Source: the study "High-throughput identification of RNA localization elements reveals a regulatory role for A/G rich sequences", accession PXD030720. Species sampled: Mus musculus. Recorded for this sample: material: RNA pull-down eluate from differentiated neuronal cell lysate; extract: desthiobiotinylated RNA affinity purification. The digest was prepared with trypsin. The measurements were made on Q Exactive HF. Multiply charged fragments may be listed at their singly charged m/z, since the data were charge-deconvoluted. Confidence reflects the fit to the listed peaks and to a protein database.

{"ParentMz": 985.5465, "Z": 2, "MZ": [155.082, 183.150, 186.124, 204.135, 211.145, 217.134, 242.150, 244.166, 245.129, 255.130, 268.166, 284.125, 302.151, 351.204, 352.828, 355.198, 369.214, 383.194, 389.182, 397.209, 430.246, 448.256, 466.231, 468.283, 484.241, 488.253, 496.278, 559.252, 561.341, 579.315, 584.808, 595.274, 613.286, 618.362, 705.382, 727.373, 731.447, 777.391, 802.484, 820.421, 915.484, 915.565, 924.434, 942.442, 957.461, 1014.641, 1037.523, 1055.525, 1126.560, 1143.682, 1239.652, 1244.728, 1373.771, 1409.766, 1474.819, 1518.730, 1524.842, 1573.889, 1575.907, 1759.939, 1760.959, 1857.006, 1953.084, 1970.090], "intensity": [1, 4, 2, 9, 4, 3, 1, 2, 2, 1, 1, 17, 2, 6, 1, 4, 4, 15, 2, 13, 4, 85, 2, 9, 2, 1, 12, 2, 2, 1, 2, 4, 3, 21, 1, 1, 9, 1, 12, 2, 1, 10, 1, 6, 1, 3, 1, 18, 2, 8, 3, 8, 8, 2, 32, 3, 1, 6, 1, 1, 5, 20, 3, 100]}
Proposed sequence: LPGEVTETEVIALGLPFGK (secure, 99%)
Formula: C91H148N20O28
Precursor mass error: +0.6 ppm
Cleavages seen: 17 of 18
Protein: Polypyrimidine tract-binding protein 2 (Ptbp2, Q91Z31)
Residues: 66-84
Taxon: Mus musculus
Order taken from the database: G18-K19
Labelled peaks:
155.082  int(PG)
183.150  a2
186.124  y2-H2O
204.135  y2
211.145  b2
217.134  int(PF-CO)
242.150  int(ALG)
245.129  int(PF)
268.166  b3
284.125  int(PGE)
302.151  int(PFG)
351.204  y3
369.214  a4
383.194  int(PGEV)
397.209  b4
430.246  y4-H2O
448.256  y4
468.283  a5
484.241  int(PGEVT)
496.278  b5
561.341  y5
579.315  b6-H2O
613.286  int(PGEVTE)
618.362  y6
731.447  y7
802.484  y8
915.565  y9
1014.641  y10
1037.523  b10-H2O
1055.525  b10
1143.682  y11
1239.652  b12
1244.728  y12
1373.771  y13
1409.766  b14
1474.819  y14
1573.889  y15
1759.939  y17
1857.006  y18
1970.090  precursor